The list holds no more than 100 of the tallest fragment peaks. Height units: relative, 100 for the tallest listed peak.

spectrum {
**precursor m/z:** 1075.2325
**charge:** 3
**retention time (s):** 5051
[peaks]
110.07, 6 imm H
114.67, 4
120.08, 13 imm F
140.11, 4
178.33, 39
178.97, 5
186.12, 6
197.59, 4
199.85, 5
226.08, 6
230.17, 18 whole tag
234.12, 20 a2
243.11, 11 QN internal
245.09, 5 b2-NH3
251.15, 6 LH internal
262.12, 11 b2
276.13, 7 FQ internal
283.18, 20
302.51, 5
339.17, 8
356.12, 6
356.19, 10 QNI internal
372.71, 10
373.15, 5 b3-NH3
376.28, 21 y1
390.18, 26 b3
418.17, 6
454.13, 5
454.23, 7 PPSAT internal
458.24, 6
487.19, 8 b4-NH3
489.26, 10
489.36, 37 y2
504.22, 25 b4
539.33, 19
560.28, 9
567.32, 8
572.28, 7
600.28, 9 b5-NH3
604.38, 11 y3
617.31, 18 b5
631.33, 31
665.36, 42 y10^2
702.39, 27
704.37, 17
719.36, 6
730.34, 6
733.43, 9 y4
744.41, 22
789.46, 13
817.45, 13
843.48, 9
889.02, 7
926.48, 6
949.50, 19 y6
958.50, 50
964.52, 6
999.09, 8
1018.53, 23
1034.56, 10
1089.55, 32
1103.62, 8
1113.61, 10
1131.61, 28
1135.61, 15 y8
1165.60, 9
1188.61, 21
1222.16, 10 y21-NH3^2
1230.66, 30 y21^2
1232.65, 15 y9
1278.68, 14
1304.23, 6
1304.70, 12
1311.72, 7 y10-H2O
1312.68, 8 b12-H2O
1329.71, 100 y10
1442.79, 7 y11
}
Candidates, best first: {"NFQNIFPPSATLHLSNIPPSVSEEDLK[TMT6plex]": "near certain"}
Molecular formula: C143[13C]4H228N35[15N]O45 | Theoretical neutral mass: 3222.6764 Da | Mass error: -0.2 ppm | Bond coverage: 14 of 26 | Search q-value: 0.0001 | Protein match: Polypyrimidine tract-binding protein 1 (PTBP1, P26599) | Protein positions: 471-497 | Protein's organism: Homo sapiens

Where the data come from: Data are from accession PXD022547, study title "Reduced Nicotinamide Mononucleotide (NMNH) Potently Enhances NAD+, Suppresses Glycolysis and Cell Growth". The sample is from Homo sapiens. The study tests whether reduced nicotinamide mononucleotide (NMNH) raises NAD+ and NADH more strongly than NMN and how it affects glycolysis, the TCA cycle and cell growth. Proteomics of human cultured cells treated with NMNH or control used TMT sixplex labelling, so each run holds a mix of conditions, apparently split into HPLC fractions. The sample: material: cultured cells. Proteins were proteolysed with trypsin. Tandem mass spectra were obtained on Orbitrap Fusion Lumos by means of HCD fragmentation.